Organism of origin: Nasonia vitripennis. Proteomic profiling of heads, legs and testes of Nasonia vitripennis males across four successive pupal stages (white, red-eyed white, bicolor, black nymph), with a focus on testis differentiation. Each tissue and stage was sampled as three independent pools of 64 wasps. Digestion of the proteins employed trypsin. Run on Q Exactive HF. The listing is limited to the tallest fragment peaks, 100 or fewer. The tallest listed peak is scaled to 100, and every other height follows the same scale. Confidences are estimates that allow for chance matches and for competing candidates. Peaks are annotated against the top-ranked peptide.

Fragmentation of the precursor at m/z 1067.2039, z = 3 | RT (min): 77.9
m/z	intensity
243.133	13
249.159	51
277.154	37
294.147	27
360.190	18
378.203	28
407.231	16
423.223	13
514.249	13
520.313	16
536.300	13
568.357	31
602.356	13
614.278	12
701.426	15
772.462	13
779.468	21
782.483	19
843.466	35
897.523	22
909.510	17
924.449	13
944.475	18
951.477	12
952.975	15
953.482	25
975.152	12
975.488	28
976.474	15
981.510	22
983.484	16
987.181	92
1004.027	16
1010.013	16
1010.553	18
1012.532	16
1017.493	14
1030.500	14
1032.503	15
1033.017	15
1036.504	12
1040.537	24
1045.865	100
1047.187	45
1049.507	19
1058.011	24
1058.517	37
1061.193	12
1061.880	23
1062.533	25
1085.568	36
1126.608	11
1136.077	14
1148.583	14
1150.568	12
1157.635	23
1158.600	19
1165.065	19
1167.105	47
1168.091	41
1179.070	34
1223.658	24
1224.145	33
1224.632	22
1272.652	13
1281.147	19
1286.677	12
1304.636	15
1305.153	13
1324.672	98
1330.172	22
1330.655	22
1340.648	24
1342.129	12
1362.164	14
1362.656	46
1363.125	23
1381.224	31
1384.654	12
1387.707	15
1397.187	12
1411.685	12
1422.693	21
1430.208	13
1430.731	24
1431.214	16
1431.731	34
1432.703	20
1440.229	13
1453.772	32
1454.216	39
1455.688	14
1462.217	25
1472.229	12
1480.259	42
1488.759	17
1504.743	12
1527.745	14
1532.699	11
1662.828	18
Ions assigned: no assignments
Call: no peptide assigned